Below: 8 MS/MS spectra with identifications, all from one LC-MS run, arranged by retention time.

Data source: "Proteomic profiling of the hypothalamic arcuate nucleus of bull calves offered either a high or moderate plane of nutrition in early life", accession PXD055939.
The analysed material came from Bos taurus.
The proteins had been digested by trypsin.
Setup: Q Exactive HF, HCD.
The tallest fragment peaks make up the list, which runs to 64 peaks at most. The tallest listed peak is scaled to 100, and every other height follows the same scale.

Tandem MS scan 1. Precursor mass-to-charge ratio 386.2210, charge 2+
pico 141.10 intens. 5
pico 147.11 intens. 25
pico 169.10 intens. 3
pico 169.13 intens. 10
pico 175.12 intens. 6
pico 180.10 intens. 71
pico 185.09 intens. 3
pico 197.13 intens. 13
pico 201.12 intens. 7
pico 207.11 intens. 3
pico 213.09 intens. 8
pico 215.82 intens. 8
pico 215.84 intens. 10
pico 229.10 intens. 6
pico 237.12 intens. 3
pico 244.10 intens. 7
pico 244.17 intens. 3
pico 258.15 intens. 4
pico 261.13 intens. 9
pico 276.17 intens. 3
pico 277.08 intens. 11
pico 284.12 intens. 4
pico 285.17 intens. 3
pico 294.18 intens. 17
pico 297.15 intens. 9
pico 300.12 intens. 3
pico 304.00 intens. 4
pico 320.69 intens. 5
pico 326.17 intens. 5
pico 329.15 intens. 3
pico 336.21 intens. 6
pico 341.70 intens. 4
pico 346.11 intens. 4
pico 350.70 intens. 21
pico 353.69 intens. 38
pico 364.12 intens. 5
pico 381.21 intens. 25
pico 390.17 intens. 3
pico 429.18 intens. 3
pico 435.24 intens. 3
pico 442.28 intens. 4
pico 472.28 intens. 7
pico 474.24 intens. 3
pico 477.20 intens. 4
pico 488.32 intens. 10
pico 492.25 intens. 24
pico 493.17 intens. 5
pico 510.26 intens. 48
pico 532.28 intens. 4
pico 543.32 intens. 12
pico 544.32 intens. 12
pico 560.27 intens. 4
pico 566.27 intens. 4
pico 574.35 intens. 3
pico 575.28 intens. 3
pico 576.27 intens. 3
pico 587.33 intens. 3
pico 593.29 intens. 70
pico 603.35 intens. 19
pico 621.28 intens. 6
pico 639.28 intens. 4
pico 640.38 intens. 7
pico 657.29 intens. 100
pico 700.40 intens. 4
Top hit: APDTVIR [high]
Modified residues: none | Chemical formula: C33H58N10O11 | Calculated mass: 770.4287 Da | Stretches of unproven order: T4-I6
Matched peaks:
mz,ion
175.12,y1
488.32,y4
603.35,y5
700.40,y6
350.70,y6++
169.10,b2
284.12,b3
341.70,y6-H2O++
141.10,a2

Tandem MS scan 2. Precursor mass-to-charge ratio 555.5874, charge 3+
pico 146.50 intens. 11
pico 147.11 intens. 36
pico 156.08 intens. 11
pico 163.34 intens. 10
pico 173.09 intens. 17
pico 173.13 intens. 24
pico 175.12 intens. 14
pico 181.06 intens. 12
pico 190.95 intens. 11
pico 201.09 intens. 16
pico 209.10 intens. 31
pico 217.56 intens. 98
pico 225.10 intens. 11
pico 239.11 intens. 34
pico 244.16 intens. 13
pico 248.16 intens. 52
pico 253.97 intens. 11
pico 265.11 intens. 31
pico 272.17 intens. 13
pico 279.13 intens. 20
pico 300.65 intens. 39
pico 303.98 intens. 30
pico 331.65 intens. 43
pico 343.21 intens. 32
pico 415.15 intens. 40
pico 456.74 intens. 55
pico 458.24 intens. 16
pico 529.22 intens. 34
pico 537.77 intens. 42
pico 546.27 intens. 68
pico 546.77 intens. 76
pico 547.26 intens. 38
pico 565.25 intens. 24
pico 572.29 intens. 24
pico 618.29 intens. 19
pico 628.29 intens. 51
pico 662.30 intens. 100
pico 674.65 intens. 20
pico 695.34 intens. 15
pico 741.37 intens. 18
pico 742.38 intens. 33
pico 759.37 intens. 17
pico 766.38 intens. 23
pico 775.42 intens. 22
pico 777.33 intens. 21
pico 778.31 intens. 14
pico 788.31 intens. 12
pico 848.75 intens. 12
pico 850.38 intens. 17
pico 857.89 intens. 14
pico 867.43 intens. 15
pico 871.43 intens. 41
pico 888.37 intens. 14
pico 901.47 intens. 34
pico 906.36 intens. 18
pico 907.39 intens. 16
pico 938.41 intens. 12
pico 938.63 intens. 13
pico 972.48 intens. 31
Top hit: EM[+15.9949]NRVLEDPSDDTK [high]
Modified residues: oxidation on M2 | Chemical formula: C66H109N19O29S | Calculated mass: 1663.7359 Da | Stretches of unproven order: E1-L6, S10-D12
Matched peaks:
mz,ion
147.11,y1
248.16,y2
565.25,y5
662.30,y6
331.65,y6++
777.33,y7
906.36,y8
759.37,b6
173.09,y3-H2O++
888.37,y8-H2O
529.22,b4-H2O
265.11,b4-H2O++
628.29,b5-H2O
741.37,b6-H2O
415.15,int(DPSD)

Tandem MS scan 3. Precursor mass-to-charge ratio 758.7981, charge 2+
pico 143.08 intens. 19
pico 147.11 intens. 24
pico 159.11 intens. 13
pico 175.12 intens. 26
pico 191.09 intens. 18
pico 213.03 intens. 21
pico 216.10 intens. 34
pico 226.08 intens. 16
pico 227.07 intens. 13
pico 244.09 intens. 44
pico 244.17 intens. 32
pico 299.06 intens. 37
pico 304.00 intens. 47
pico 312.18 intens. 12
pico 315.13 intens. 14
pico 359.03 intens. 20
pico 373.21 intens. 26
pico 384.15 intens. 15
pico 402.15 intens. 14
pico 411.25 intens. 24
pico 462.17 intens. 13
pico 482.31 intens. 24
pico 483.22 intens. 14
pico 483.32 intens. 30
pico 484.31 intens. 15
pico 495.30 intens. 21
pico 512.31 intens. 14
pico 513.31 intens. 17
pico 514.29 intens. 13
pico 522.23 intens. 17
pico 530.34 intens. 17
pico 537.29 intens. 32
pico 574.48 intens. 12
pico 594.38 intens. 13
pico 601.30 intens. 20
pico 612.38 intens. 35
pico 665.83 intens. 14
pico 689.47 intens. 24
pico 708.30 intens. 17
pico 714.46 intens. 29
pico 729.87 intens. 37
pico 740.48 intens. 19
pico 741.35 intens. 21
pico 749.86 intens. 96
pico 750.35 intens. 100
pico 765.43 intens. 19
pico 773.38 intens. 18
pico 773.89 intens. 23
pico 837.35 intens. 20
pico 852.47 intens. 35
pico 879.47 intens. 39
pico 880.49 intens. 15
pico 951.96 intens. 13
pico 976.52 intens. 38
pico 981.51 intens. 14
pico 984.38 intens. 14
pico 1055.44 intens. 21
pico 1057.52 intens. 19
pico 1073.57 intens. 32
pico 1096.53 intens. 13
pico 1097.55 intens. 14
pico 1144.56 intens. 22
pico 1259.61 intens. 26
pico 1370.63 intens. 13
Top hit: SMNEAM[+15.9949]EWM[+15.9949]NNK [high]
Modified residues: oxidation on M6 and oxidation on M9 | Chemical formula: C60H93N17O23S3 | Calculated mass: 1515.5792 Da | Stretches of unproven order: S1-E4, M9-N11
Matched peaks:
mz,ion
147.11,y1
522.23,y4
708.30,y5
837.35,y6
984.38,y7
1055.44,y8
462.17,b4
191.09,a2

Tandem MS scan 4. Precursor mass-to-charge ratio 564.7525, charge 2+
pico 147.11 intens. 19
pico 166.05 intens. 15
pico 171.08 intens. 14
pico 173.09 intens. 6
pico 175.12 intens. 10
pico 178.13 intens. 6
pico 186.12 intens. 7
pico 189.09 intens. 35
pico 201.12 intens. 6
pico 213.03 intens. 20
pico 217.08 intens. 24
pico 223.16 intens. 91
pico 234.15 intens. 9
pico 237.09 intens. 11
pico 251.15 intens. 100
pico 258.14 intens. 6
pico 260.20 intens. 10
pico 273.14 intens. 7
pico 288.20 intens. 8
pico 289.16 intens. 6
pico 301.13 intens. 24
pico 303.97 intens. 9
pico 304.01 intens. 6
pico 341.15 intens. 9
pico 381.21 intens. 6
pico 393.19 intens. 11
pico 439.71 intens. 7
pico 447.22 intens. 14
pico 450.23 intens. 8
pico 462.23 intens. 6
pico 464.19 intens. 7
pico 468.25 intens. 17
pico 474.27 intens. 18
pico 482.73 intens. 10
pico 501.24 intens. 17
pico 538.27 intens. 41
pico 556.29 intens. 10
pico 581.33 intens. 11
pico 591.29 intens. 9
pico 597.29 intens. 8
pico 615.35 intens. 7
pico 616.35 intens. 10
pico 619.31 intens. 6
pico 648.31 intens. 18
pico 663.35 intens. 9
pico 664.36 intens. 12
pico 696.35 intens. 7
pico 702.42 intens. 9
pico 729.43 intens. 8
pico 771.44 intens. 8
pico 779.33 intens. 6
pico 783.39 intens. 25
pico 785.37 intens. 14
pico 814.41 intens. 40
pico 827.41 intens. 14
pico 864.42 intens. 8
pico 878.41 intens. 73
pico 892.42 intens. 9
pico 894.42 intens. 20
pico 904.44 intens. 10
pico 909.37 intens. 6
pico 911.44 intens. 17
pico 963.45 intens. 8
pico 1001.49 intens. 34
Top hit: TDFRDGSIAM[+15.9949] [high]
Modified residues: oxidation on M10 | Chemical formula: C46H73N13O18S | Calculated mass: 1127.4917 Da | Stretches of unproven order: T1-D2, F3-S7
Matched peaks:
mz,ion
166.05,y1
237.09,y2
217.08,b2
779.33,b7
892.42,b8
963.45,b9
173.09,y2-CH4SO
894.42,y8-H2O
189.09,a2
864.42,a8

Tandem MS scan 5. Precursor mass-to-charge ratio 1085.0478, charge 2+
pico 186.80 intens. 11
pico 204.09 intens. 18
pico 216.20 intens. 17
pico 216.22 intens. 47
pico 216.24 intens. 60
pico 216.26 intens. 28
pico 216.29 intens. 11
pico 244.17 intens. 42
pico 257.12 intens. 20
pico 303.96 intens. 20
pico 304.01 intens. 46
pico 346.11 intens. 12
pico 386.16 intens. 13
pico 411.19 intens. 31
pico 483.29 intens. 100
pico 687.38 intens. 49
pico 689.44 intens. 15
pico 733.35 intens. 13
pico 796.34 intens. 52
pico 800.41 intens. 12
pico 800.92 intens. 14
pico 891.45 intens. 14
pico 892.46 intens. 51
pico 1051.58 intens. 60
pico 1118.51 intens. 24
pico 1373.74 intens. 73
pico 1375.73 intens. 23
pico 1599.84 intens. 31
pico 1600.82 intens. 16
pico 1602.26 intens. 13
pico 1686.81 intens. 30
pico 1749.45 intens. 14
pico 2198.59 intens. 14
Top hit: AGQEPSPEPPQPGTDVVPAAPK [high]
Modified residues: none | Chemical formula: C95H149N25O33 | Calculated mass: 2168.0750 Da | Stretches of unproven order: A1-Q3, P5-S6, P7-E8, P9-Q11, P12-V17, P18-A20, P21-K22
Matched peaks:
mz,ion
244.17,y2
483.29,y5
1051.58,y11
1373.74,y14
687.38,y14++
1599.84,y16
800.41,y16++
892.46,y18++
257.12,b3
386.16,b4
796.34,b8
1118.51,b11
1686.81,b17
411.19,int(EPSP)
800.92,y16++ iso1

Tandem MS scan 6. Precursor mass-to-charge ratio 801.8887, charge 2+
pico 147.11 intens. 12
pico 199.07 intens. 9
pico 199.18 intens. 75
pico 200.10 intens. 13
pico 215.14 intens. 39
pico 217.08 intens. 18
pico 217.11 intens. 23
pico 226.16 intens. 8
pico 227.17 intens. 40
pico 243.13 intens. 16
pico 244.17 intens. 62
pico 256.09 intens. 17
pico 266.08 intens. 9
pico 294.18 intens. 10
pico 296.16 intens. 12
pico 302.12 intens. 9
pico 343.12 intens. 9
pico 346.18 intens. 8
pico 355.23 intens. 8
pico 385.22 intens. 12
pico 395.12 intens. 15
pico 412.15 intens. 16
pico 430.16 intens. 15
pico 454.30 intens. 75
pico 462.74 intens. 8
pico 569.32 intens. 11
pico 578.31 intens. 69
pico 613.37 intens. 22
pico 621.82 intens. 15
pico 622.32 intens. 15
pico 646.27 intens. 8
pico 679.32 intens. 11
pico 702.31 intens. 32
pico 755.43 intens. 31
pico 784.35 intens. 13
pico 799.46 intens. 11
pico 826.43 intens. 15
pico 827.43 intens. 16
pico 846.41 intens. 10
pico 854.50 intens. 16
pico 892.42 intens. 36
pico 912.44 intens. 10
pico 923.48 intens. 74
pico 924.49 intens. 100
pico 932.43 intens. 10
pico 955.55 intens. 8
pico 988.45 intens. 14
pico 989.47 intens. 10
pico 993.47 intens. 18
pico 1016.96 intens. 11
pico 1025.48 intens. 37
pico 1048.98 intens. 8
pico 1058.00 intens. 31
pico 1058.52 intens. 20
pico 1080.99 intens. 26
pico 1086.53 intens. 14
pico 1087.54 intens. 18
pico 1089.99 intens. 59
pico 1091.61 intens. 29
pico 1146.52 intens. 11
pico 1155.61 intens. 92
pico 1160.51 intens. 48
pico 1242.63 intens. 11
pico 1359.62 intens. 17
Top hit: GSESSPGM[+15.9949]VSVDPLPK [very high]
Modified residues: oxidation on M8 | Chemical formula: C67H111N17O26S | Calculated mass: 1601.7607 Da | Stretches of unproven order: G1-S4, P6-M8, S10-V11, P13-L14
Matched peaks:
mz,ion
147.11,y1
244.17,y2
454.30,y4
569.32,y5
755.43,y7
854.50,y8
1155.61,y11
578.31,y11++
1242.63,y12
621.82,y12++
1359.62,b14
226.16,y2-H2O
1091.61,y11-CH4SO
256.09,b3-H2O
343.12,b4-H2O
430.16,b5-H2O
784.35,b9-CH4SO
302.12,int(PGM[+15.9949])
622.32,y12++ iso1

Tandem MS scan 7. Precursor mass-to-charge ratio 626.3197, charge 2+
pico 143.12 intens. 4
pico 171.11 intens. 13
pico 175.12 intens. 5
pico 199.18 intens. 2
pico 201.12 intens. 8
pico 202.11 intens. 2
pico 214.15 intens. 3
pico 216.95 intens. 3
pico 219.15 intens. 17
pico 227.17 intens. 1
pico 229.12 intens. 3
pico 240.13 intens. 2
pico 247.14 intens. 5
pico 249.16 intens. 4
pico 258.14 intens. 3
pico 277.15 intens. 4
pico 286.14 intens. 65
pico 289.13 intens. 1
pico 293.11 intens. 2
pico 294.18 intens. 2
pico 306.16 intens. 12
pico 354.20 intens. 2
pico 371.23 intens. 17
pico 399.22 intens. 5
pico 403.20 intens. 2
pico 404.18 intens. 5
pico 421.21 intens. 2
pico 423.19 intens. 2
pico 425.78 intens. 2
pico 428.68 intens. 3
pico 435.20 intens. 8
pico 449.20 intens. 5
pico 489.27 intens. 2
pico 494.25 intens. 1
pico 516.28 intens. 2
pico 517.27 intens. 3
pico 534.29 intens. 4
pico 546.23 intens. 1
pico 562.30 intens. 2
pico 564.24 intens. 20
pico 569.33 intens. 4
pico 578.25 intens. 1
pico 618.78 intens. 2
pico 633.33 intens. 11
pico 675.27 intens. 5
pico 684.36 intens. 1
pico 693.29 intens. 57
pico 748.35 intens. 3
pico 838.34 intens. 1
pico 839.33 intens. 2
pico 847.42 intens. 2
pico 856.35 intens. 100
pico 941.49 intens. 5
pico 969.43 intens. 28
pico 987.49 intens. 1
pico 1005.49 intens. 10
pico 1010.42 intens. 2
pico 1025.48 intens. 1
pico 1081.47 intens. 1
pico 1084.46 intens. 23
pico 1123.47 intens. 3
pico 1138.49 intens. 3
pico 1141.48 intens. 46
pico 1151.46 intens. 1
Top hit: FVGTVDPIM[+15.9949]EK [high]
Modified residues: oxidation on M9 | Chemical formula: C56H90N12O18S | Calculated mass: 1250.6217 Da | Stretches of unproven order: F1-V2, G3-T4, P7-I8, M9-K11
Matched peaks:
mz,ion
423.19,y3
633.33,y5
748.35,y6
847.42,y7
1005.49,y9
247.14,b2
258.14,y2-H2O
569.33,y5-CH4SO
684.36,y6-CH4SO
941.49,y9-CH4SO
987.49,y9-H2O
494.25,y9-H2O++
219.15,a2

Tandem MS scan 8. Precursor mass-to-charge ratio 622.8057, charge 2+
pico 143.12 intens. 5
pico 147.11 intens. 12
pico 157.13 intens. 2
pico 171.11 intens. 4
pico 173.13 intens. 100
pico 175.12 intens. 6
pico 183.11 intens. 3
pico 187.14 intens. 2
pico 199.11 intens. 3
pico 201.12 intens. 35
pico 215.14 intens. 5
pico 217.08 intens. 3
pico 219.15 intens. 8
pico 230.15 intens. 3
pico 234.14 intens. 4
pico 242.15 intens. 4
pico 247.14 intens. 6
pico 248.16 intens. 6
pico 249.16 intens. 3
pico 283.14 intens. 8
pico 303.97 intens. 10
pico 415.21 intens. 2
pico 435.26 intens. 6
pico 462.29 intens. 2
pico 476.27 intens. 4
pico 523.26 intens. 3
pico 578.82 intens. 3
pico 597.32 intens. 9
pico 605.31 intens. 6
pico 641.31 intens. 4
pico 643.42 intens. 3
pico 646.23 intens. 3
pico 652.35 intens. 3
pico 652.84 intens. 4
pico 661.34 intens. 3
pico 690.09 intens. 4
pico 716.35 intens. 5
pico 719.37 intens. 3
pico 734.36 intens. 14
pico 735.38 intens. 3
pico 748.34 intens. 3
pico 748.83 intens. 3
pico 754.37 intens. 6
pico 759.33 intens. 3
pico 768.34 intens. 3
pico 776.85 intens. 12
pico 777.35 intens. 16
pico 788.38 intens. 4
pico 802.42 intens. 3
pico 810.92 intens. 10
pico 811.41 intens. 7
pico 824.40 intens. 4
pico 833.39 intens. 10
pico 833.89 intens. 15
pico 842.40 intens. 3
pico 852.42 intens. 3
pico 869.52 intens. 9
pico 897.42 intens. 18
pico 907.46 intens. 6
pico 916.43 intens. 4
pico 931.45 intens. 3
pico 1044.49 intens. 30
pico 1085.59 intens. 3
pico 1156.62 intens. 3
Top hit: SIFYEEELSK [very high]
Modified residues: none | Chemical formula: C57H85N11O20 | Calculated mass: 1243.5972 Da | Stretches of unproven order: S1-I2, E7-L8
Matched peaks:
mz,ion
147.11,y1
234.14,y2
476.27,y4
605.31,y5
734.36,y6
897.42,y7
1044.49,y8
201.12,b2
716.35,y6-H2O
183.11,b2-H2O
173.13,a2